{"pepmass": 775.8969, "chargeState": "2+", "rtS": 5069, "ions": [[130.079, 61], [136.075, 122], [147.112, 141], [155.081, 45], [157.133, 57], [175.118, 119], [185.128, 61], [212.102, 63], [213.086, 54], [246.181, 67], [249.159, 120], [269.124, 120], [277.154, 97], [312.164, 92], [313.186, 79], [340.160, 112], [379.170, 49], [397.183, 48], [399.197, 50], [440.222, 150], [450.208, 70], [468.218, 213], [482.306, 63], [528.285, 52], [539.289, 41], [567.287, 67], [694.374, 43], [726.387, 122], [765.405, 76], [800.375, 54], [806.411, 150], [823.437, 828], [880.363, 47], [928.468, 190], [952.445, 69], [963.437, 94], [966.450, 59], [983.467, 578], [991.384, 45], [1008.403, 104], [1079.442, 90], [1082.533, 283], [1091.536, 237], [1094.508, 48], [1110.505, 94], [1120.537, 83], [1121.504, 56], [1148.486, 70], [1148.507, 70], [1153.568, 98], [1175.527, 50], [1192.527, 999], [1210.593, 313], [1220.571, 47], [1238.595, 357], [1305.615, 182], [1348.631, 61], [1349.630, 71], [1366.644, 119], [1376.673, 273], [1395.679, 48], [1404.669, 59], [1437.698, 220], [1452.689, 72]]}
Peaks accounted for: 147.112: y1 | 246.181: y2 | 694.374: y6 | 765.405: y7 | 928.468: y8 | 1091.536: y9 | 1238.595: y10 | 1366.644: y11 | 1437.698: y12 | 185.128: b2 | 313.186: b3 | 1192.527: b10 | 1305.615: b11 | 1404.669: b12 | 1348.631: y11-18 | 1349.630: y11-17 | 157.133: a2 | 1376.673: a12 | 136.075: imm Y
Leading candidate: IAQFYYATPDLVK plus a sodium ion in place of a proton (+21.982 Da), site not determined
Estimated probability: 0.90
Observed mass: 1549.779 Da

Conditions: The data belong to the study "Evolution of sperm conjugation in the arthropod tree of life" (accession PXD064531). The sample: organism: Cuerna striata; material: spermatostyles (pooled from several males); extract: SDS-PAGE gel slice, in-gel tryptic digest; fraction: gel slice 2. Proteolysis: trypsin. Tandem mass spectra were obtained on Orbitrap Fusion Lumos.